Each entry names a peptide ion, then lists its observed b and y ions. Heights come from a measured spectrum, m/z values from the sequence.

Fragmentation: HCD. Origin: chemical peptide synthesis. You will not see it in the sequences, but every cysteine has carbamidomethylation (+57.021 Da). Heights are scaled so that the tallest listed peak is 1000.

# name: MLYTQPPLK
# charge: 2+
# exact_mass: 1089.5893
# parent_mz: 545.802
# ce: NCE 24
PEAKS
(147.1128,90) [y1], (245.1318,440) [b2]
(260.1969,30) [y2], (342.2080,1000) [y6^2+]
(357.2496,30) [y3], (408.1952,130) [b3]
(423.7396,80) [y7^2+], (454.3024,340) [y4]
(480.2816,40) [y8^2+], (509.2428,60) [b4]
(582.3610,70) [y5], (637.3014,90) [b5]
(683.4086,260) [y6], (846.4720,930) [y7]
(959.5560,110) [y8]

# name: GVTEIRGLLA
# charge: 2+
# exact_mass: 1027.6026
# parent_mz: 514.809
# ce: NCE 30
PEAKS
(157.0972,280) [b2], (203.1390,310) [y2]
(258.1448,120) [b3], (387.1874,30) [b4]
(413.7427,40) [b8^2+], (436.7636,60) [y8^2+]
(470.2847,20) [b9^2+], (500.2715,20) [b5]
(529.3456,150) [y5], (642.4297,380) [y6]
(656.3726,80) [b6], (713.3940,60) [b7]
(771.4723,320) [y7], (826.4781,570) [b8]
(872.5200,1000) [y8], (939.5622,100) [b9]

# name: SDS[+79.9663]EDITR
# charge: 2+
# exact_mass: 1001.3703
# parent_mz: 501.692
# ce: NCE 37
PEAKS
(175.1190,500) [y1], (203.0663,60) [b2]
(276.1666,500) [y2], (389.2507,580) [y3]
(504.2776,1000) [y4], (633.3203,310) [y5]

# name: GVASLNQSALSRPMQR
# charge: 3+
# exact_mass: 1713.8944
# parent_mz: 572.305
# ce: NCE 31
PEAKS
(157.0972,240) [b2], (175.1190,30) [y1]
(228.1343,80) [b3], (315.1663,20) [b4]
(387.7056,10) [y6^2+], (444.2476,20) [y7^2+]
(479.7662,30) [y8^2+], (523.2822,150) [y9^2+]
(531.2708,40) [y4], (587.3115,170) [y10^2+]
(644.3329,690) [y11^2+], (700.8750,320) [y12^2+]
(744.3910,610) [y13^2+], (757.3839,30) [b8]
(770.8987,90) [b15^2+], (779.9095,1000) [y14^2+]

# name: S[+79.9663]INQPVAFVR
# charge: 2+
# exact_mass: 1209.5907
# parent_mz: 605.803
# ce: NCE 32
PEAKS
(175.1190,100) [y1], (274.1874,60) [y2]
(281.0897,30) [b2], (344.7107,50) [y6^2+]
(421.2558,70) [y3], (492.2929,110) [y4]
(523.1912,20) [b4], (591.3613,40) [y5]
(688.4141,1000) [y6], (816.4727,310) [y7]
(930.5156,140) [y8]

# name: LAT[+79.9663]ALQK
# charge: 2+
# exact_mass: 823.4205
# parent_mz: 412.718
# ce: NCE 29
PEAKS
(147.1128,1000) [y1], (185.1284,530) [b2]
(230.1499,80) [y4^2+], (275.1714,530) [y2]
(388.2554,410) [y3], (459.2926,570) [y4]
(640.3066,120) [y5], (711.3437,350) [y6]

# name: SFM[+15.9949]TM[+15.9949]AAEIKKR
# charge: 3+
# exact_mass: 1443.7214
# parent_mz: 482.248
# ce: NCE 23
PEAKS
(175.1190,30) [y1], (235.1077,190) [b2]
(272.7001,30) [y4^2+], (303.2139,10) [y2]
(337.2214,10) [y5^2+], (372.7400,10) [y6^2+]
(382.1431,40) [b3], (408.2585,40) [y7^2+]
(431.3089,10) [y3], (481.7762,140) [y8^2+]
(532.3000,390) [y9^2+], (605.8177,1000) [y10^2+]
(679.3520,20) [y11^2+]

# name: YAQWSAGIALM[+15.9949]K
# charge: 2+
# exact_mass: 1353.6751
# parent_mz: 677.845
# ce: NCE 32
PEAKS
(147.1128,100) [y1], (235.1077,500) [b2]
(294.1482,490) [y2], (363.1663,750) [b3]
(407.2323,330) [y3], (478.2694,580) [y4]
(496.7653,20) [y9^2+], (549.2456,130) [b4]
(591.3535,140) [y5], (636.2776,70) [b5]
(648.3749,580) [y6], (719.4120,500) [y7]
(806.4440,1000) [y8], (992.5234,890) [y9]
(1120.5819,100) [y10], (1191.6190,60) [y11]

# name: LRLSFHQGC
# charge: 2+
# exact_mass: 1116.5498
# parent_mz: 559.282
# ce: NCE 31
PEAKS
(179.0485,270) [y1], (236.0699,170) [y2]
(270.1924,60) [b2], (364.1285,210) [y3]
(377.7216,320) [b6^2+], (383.2765,30) [b3]
(441.7509,1000) [b7^2+], (470.2616,580) [b8^2+]
(501.1874,160) [y4], (502.7402,20) [y8^2+]
(617.3770,260) [b5], (648.2559,30) [y5]
(735.2879,30) [y6], (754.4359,920) [b6]
(848.3719,70) [y7], (882.4944,110) [b7]
(939.5159,30) [b8]

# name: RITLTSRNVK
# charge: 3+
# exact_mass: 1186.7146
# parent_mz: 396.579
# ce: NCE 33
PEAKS
(147.1128,1000) [y1], (186.1237,90) [b3^2+]
(246.1812,150) [y2], (270.1924,180) [b2]
(371.2401,500) [b3], (414.7561,530) [b7^2+]
(471.7776,870) [b8^2+], (484.3242,230) [b4]
(521.3118,100) [b9^2+], (585.3719,90) [b5]
(603.3573,200) [y5], (704.4050,200) [y6]
(817.4890,100) [y7]

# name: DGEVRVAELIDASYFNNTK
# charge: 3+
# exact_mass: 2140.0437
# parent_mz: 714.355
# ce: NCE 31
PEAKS
(147.1128,40) [y1], (173.0557,30) [b2]
(248.1605,50) [y2], (302.0983,90) [b3]
(362.2034,90) [y3], (364.1903,20) [b7^2+]
(393.6927,40) [y6^2+], (401.1667,20) [b4]
(428.7116,190) [b8^2+], (476.2463,230) [y4]
(485.2536,170) [b9^2+], (541.7957,30) [b10^2+]
(557.2678,50) [b5], (599.3091,60) [b11^2+]
(623.3148,490) [y5], (634.8277,10) [b12^2+]
(656.3362,50) [b6], (727.3734,130) [b7]
(786.3781,370) [y6], (856.4159,910) [b8]
(873.4101,480) [y7], (944.4472,240) [y8]
(969.5000,1000) [b9], (1059.4741,500) [y9]
(1082.5841,150) [b10], (1172.5582,50) [y10]
(1197.6110,120) [b11], (1268.6481,30) [b12]
(1355.6802,20) [b13]

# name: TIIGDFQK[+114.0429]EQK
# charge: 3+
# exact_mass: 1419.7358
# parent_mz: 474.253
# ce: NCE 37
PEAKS
(147.1128,470) [y1], (215.1390,900) [b2]
(275.1714,310) [y2], (404.2140,240) [y3]
(461.2431,190) [y6^2+], (646.3519,1000) [y4]
(647.3399,240) [b6], (774.4105,260) [y5]
(775.3985,110) [b7], (921.4789,400) [y6]
(1036.5059,310) [y7], (1093.5272,870) [y8]

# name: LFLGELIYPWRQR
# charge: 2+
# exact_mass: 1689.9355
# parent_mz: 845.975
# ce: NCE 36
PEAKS
(175.1190,420) [y1], (261.1598,1000) [b2]
(303.1775,170) [y2], (374.2438,120) [b3]
(431.2653,70) [b4], (453.2407,140) [y6^2+]
(459.2786,50) [y3], (509.7827,100) [y7^2+]
(560.3079,330) [b5], (566.3247,400) [y8^2+]
(630.8460,40) [y9^2+], (659.3568,170) [y10^2+]
(673.3920,220) [b6], (715.8988,470) [y11^2+]
(742.4107,430) [y5], (786.4760,40) [b7]
(789.4330,330) [y12^2+], (905.4741,380) [y6]
(1018.5581,240) [y7], (1131.6422,150) [y8]
(1260.6848,30) [y9], (1317.7062,160) [y10]
(1388.7725,70) [b11], (1430.7903,60) [y11]
(1516.8311,20) [b12]

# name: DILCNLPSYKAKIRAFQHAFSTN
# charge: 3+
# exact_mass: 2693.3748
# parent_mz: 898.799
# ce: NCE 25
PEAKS
(133.0608,56) [y1], (229.1183,278) [b2]
(321.1405,56) [y3], (342.2024,167) [b3]
(468.2089,111) [y4], (616.2759,111) [b5]
(676.3049,56) [y6], (729.3600,222) [b6]
(983.5183,1000) [y17^2+], (1040.0603,111) [y18^2+]
(1078.5753,111) [b18^2+], (1097.0818,389) [y19^2+]
(1114.0939,111) [b19^2+], (1177.0972,444) [y20^2+]
(1187.6281,111) [b20^2+], (1233.6392,167) [y21^2+]